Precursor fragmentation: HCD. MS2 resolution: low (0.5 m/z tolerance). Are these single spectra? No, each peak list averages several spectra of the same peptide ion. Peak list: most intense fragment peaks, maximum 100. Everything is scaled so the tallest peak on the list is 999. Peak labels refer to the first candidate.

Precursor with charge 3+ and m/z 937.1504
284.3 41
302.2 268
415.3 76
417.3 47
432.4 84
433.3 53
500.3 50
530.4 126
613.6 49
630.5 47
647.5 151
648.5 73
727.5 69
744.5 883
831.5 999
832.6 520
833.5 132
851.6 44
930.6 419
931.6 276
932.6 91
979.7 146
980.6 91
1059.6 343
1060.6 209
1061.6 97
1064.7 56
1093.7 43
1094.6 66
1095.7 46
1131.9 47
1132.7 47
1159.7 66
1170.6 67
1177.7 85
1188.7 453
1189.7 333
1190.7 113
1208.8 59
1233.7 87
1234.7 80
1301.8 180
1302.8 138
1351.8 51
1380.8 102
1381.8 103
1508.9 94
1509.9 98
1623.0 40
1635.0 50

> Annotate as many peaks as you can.
- 432.4: y4
- 647.5: y6
- 744.5: y7
- 831.5: y8
- 930.6: y9
- 1059.6: y10
- 1188.7: y11
- 1301.8: y12
- 302.2: b3
- 530.4: b5
- 1233.7: b12
- 1380.8: b13
- 1508.9: b14
- 630.5: y6-NH3
- 727.5: y7-NH3
- 1170.6: y11-H2O
- 1131.9: y21-H2O++
- 284.3: b3-H2O
- 1159.7: b11-NH3
- 648.5: y6 13C
- 832.6: y8 13C
- 931.6: y9 13C
- 1060.6: y10 13C
- 1234.7: b12 13C
- 1302.8: y12 13C
- 1381.8: b13 13C
- 1509.9: b14 13C

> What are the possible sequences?
TAELDPVLHSIGFQIEEVSPSQVTGR
Reliability: confident

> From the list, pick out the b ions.
b3, b5, b12, b13 and b14.

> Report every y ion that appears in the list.
y4, y6, y7, y8, y9, y10, y11 and y12.

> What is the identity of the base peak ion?
m/z 831.5 is identified as y8, representing the last 8 residues (SPSQVTGR), charge 1+.